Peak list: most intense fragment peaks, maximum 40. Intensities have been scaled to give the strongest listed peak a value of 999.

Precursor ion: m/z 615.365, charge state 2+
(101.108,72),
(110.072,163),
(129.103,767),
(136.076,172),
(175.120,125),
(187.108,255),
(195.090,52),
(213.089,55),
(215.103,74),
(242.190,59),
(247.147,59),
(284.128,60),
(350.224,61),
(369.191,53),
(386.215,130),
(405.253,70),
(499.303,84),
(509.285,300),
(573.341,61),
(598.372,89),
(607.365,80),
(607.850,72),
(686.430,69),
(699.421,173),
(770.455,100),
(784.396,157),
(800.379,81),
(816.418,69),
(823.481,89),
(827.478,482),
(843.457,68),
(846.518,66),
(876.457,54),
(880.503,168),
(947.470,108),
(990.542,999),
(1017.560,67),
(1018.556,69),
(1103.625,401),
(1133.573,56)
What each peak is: 175.120 is y(1), 573.341 is y(5), 686.430 is y(6), 823.481 is y(7), 880.503 is y(8), 1017.560 is y(9), 509.285 is y(9)++, 350.224 is b(3), 843.457 is b(8), 110.072 is imm. H, 1018.556 is y(9) isotope
Call: LVHGHIADLVR, firm, 99%
Modified residues: none; Share of listed intensity explained: 20%; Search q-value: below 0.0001; Organism: Acididesulfobacillus acetoxydans; Observed mass: 1228.715 Da; Stretches of unproven order: L1-V2, A7-D8, L9-V10

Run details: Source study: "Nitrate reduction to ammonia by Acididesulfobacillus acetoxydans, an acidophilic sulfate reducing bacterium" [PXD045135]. Sample from Acididesulfobacillus acetoxydans. Sample details: strain: DSM 29876; material: cells; medium: anoxic basal medium with glycerol and yeast extract; time: mid-exponential phase; treatment: nitrate as electron acceptor (20 mM nitrate). For digestion, trypsin was used. Fragment spectra were generated by HCD and measured on Orbitrap Exploris 480.